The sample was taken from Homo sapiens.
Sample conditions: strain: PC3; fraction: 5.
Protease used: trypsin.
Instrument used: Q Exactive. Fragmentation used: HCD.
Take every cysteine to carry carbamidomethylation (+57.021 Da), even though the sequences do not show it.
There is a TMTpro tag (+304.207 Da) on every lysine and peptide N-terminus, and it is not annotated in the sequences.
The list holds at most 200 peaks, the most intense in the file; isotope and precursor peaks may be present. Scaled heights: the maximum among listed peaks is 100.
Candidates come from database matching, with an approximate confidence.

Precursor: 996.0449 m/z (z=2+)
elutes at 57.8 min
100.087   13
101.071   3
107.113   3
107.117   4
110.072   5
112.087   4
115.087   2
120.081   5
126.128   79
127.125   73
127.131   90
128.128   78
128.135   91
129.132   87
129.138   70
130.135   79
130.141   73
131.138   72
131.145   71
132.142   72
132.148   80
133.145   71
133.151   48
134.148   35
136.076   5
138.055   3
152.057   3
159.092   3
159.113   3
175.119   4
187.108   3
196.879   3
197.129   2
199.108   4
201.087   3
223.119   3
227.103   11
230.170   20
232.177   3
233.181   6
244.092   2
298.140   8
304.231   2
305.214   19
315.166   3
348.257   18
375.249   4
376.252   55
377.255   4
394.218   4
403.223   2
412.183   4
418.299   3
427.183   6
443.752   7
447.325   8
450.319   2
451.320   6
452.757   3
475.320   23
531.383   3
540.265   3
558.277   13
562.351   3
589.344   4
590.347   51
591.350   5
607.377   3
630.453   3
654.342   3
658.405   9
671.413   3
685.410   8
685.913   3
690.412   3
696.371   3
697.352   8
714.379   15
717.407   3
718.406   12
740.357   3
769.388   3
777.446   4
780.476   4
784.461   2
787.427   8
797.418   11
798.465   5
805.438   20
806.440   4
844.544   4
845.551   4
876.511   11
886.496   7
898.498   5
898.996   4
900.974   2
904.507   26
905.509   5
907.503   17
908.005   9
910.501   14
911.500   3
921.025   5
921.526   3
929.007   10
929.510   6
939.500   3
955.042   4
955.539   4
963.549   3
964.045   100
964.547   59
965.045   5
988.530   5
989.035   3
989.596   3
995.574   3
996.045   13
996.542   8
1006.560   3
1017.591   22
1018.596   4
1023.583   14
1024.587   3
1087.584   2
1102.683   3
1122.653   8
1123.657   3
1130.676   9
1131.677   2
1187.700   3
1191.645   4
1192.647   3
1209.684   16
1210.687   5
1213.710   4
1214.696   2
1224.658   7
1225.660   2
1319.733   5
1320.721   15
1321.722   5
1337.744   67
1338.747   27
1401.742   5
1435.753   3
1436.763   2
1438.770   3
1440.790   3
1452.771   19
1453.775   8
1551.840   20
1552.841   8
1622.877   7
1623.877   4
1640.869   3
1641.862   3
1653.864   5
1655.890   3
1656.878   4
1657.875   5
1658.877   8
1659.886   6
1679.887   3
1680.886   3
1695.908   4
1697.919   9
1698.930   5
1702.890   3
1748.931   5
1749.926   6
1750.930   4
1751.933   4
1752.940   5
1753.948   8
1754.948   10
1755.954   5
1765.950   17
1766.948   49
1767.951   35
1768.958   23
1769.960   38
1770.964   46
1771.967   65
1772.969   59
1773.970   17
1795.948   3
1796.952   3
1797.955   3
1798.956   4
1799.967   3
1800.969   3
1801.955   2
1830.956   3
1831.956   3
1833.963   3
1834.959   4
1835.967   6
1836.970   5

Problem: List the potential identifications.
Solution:
1) AVDQSVLLM(ox)RPEAEL | near certain, 99%

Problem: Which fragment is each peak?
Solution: Imm-Q = 101.071 | Imm-R-NH3 = 112.087 | tag reporter = 126.128 | tag reporter = 127.125 | tag reporter = 127.131 | tag reporter = 128.128 | tag reporter = 128.135 | tag reporter = 129.132 | tag reporter = 129.138 | tag reporter = 130.135 | tag reporter = 130.141 | tag reporter = 131.138 | tag reporter = 131.145 | tag reporter = 132.142 | tag reporter = 132.148 | tag reporter = 133.145 | tag reporter = 133.151 | tag reporter = 134.148 | int(PEA) = 298.140 | whole tag = 305.214 | int(QSV) = 315.166 | a1 = 348.257 | b1 = 376.252 | b1 M+1 = 377.255 | int(PEAE) = 427.183 | a2 = 447.325 | b2 = 475.320 | y5-H2O = 540.265 | y5 = 558.277 | a3 = 562.351 | b3 = 590.347 | b3 M+1 = 591.350 | a4 = 690.412 | y6-H2O = 696.371 | y6-NH3 = 697.352 | y6 = 714.379 | b10²⁺ = 717.407 | b4 = 718.406 | a5 = 777.446 | b5-H2O = 787.427 | y7-CH4SO = 797.418 | b5 = 805.438 | b5 M+1 = 806.440 | a6 = 876.511 | b6-H2O = 886.496 | b6 = 904.507 | b6 M+1 = 905.509 | y8-CH4SO = 910.501 | y8-CH4SO M+1 = 911.500 | p-CH4SO²⁺ = 964.045 | p-CH4SO²⁺ M+1 = 964.547 | p-CH4SO²⁺ M+2 = 965.045 | a7 = 989.596 | p²⁺ = 996.045 | p²⁺ M+1 = 996.542 | b7 = 1017.591 | b7 M+1 = 1018.596 | y9-CH4SO = 1023.583 | y9-CH4SO M+1 = 1024.587 | y9 = 1087.584 | a8 = 1102.683 | y10-CH4SO = 1122.653 | y10-CH4SO M+1 = 1123.657 | b8 = 1130.676 | b8 M+1 = 1131.677 | y11-CH4SO = 1209.684 | y11-CH4SO M+1 = 1210.687 | b9-CH4SO = 1213.710 | y12-CH4SO = 1337.744 | y12-CH4SO M+1 = 1338.747 | y12 = 1401.742 | y13-CH4SO = 1452.771 | y13-CH4SO M+1 = 1453.775 | y14-CH4SO = 1551.840 | y14-CH4SO M+1 = 1552.841